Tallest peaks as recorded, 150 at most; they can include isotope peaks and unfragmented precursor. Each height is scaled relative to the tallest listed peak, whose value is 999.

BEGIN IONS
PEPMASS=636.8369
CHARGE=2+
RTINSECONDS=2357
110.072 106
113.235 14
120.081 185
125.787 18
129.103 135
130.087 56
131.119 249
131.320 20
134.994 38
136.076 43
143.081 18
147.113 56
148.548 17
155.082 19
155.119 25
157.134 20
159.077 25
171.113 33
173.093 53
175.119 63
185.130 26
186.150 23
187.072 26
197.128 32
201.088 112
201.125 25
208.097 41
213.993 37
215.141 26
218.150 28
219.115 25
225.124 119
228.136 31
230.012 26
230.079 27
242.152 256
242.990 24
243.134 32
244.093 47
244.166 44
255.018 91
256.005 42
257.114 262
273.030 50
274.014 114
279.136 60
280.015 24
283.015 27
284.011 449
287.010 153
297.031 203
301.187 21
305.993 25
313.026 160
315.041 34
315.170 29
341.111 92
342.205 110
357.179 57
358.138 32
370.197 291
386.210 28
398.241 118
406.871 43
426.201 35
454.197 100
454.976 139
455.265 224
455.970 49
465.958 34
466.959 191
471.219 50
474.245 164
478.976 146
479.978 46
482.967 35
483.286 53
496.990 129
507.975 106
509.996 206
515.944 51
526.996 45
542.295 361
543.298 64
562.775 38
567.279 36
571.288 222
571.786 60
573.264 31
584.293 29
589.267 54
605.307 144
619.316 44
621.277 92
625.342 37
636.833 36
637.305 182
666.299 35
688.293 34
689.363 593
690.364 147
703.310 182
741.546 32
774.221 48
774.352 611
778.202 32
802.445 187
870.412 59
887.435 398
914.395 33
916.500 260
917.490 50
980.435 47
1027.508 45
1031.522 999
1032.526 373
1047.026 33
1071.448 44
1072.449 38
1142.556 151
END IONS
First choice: LQDNLFSGPGPK 99%
Mods: none
Chemical formula: C57H89N15O18
Matched intensity: 40%
Bonds covered: 10 of 11
Residues whose order the peaks leave open: L1-Q2
Annotated peaks:
147.113,y1
244.166,y2
301.187,y3
398.241,y4
455.265,y5
542.295,y6
689.363,y7
802.445,y8
916.500,y9
1031.522,y10
242.152,b2
357.179,b3
471.219,b4
584.293,b5
129.103,y1-H2O
130.087,y1-NH3
1142.556,y11-NH3
571.288,y11-H2O++
225.124,b2-NH3
454.197,b4-NH3
567.279,b5-NH3
636.833,precursor++
358.138,int. QDN
120.081,immonium F
543.298,y6 iso1
571.786,y11-H2O++ iso1
690.364,y7 iso1
1032.526,y10 iso1

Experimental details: The specimen is from Homo sapiens. The fragments were produced by HCD.